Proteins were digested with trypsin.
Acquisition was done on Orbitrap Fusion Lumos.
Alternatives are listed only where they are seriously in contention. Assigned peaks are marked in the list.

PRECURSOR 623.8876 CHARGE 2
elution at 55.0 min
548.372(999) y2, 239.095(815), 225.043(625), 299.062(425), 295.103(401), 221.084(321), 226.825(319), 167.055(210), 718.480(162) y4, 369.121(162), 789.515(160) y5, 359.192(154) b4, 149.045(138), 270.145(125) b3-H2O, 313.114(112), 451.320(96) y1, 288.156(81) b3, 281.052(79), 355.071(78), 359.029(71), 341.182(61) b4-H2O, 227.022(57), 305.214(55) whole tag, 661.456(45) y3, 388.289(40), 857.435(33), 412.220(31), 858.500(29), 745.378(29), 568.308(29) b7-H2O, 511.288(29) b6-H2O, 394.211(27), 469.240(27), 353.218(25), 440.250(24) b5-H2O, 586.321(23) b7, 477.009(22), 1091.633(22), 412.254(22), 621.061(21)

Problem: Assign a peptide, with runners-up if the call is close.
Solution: STVAVAGLPK[TMTpro]
Estimated probability: 99%

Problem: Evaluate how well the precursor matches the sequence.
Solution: From the calculated m/z, 623.8881, an error of -0.9 ppm follows.

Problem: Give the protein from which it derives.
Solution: Putative translation initiation inhibitor (tdcF, Q6MM76), residues 104 to 113.

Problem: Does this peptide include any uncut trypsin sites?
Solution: There are none.

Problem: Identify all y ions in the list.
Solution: y1, y2, y3, y4 and y5.